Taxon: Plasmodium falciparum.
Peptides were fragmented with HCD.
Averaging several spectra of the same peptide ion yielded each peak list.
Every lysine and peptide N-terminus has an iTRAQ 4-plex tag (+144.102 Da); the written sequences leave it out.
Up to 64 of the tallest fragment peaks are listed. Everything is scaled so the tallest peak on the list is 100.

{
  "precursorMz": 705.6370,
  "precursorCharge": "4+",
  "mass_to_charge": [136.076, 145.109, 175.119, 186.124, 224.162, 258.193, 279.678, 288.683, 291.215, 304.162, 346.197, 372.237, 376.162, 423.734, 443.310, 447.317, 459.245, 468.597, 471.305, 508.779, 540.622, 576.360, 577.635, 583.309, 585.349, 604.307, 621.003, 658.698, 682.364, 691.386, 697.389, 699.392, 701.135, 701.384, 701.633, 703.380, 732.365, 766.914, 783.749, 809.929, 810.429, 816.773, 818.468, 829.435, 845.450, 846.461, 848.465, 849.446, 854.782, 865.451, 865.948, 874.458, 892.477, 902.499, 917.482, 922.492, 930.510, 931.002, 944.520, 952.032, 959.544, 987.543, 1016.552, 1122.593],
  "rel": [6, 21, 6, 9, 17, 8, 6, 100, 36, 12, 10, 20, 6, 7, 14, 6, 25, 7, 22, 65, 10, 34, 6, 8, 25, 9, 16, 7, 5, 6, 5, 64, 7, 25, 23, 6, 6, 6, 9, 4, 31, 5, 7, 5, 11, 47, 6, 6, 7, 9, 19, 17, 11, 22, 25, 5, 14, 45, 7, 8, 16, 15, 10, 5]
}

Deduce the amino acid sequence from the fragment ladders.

With a charge of 4+, the precursor at m/z 705.6370 amounts to 2818.519 Da as a neutral molecule.

y series read C-terminus first; origin at water plus a proton (19.018):
y1 291.215: +272.197 = K(+144.10)
y2 447.317: +156.102 = R
y3 576.360: +129.043 = E
y4 691.386: +115.026 = D
y6 917.482: +226.096 = tentatively E + P, order unknown
y7 1016.552: +99.070 = V
From the last y ion to the whole peptide (MH+): 1802.97 = an unresolved gap

b series, read from the N-terminus, beginning at a proton (1.007):
b1 258.193: +257.186 = L/I with the terminal +144.10
b2 372.237: +114.044 = N
b3 471.305: +99.068 = V
b4 585.349: +114.044 = N
b5 699.392: +114.043 = N
b6 846.461: +147.069 = F
b7 959.544: +113.083 = L/I

b 959.544 plus y 1016.552 differs from the neutral mass plus two protons by 844.44 = an unresolved gap

Combined: LNVNNFL[844.44]V[226.096]DERK. These steps give only the mass of each gap. Leu and Ile weigh the same, so both are written L.

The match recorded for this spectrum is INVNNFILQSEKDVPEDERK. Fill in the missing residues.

Gap 844.44 -> LQSEK[iTRAQ4plex]D (844.441)
Gap 226.096 -> PE (226.095)
The whole peptide comes to 2818.519 Da, against 2818.519 measured.

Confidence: confident
Assigned peaks: y1+ at 291.215, y2+ at 447.317, y2++ at 224.162, y3+ at 576.360, y3++ at 288.683, y4+ at 691.386, y4++ at 346.197, y6+ at 917.482, y6++ at 459.245, y7+ at 1016.552, y7++ at 508.779, y9+++ at 468.597, y10++ at 766.914, y11++ at 810.429, y11+++ at 540.622, y12++ at 874.458, y12+++ at 583.309, y13++ at 931.002, y13+++ at 621.003, y14++ at 987.543, y14+++ at 658.698, y17+++ at 783.749, y18+++ at 816.773, y19+++ at 854.782, b1+ at 258.193, b2+ at 372.237, b3+ at 471.305, b4+ at 585.349, b5+ at 699.392, b6+ at 846.461, b7+ at 959.544, b13++ at 902.499, b14++ at 952.032, b17++ at 1122.593, y3-H2O++ at 279.678, y12-H2O++ at 865.451, y12-NH3++ at 865.948, y13-NH3++ at 922.492, b5-NH3+ at 682.364, b6-NH3+ at 829.435, a3+ at 443.310, a6+ at 818.468, p-H2O++++ at 701.135, p-NH3++++ at 701.384, int NNF at 376.162, int SEKD at 604.307, whole tag at 145.109, p-NH3++++ isotope at 701.633